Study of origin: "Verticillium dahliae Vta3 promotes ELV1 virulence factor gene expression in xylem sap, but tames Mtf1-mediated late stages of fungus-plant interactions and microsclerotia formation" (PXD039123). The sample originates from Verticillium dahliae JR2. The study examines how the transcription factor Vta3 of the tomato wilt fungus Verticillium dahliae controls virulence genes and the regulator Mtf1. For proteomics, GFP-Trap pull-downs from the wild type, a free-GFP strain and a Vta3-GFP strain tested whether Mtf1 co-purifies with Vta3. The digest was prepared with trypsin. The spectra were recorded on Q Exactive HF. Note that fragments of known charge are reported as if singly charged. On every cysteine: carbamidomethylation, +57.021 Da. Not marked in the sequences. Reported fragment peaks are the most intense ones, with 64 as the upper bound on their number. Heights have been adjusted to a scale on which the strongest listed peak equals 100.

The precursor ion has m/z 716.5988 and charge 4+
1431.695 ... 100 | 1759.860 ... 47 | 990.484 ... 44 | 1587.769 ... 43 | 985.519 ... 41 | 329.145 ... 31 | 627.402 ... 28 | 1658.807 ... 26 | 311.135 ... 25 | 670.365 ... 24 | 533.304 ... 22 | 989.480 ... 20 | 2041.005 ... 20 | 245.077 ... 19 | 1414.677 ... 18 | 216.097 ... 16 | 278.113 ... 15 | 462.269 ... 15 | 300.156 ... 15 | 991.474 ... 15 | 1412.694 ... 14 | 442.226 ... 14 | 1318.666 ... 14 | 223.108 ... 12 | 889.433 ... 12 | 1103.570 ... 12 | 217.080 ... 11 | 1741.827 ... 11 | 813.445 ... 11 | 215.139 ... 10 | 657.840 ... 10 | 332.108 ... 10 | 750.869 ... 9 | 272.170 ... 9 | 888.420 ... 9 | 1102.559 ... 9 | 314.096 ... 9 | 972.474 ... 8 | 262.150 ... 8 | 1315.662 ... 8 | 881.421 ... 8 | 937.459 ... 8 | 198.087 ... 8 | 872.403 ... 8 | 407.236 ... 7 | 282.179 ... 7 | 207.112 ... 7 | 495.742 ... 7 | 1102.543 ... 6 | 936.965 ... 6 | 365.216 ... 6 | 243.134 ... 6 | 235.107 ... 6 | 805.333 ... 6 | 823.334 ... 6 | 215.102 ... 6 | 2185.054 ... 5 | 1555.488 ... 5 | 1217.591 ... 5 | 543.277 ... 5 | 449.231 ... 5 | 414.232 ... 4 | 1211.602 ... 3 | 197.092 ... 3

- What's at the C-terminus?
  Arginine, symbol R.

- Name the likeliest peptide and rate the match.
  AIDESYGSPAITASADTLDGDADKARPR 99%

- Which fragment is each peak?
  y2	272.170
int(PAI)	282.179
b3	300.156
int(DES-H2O)	314.096
int(DES)	332.108
y7++	407.236
y5	627.402
y12++	657.840
y14++	750.869
b8-H2O	805.333
b8	823.334
y18++	936.965
y18++ isotope	937.459
y19++	972.474
y9	985.519
y13-NH3	1412.694
y15	1587.769
y16	1658.807
y17-H2O	1741.827
y17	1759.860
y20	2041.005
y22	2185.054

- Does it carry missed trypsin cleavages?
  1 missed: after K24.

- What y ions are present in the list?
  y2, y5, y7, y9, y12, y14, y15, y16, y17, y18, y19, y20 and y22.

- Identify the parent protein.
  Proteasome subunit beta (BJF96_g2146, A0A2J8CBR0), residues 103 to 130.

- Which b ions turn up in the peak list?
  b3 and b8.